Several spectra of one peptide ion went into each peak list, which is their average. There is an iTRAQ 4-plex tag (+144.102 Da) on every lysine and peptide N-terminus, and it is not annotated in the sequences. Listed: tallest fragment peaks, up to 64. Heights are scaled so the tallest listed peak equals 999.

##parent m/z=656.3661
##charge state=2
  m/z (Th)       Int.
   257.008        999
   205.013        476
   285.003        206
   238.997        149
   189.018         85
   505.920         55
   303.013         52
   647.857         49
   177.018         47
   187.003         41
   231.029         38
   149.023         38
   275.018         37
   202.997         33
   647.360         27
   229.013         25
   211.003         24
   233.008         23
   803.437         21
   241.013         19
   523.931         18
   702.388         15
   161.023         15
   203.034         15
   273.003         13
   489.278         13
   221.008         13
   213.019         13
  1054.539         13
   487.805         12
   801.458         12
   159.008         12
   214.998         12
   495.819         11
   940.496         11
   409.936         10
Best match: INHTNVLSNR
Match probability: 90%
Modifications: only the fixed ones
Molecular formula: C52[13C]3H94N19[15N]O17
Calculated mass: 1310.7177 Da
Bonds covered: 5 of 9
Order taken from the database: N5-V6, L7-R10
Ions assigned:
- y4, 489.278
- precursor-H2O 2+, 647.360
- precursor-NH3 2+, 647.857
- y6, 702.388
- y7, 803.437
- y8, 940.496
- y9, 1054.539

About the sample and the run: The sample comes from Plasmodium falciparum. Precursors were fragmented using HCD.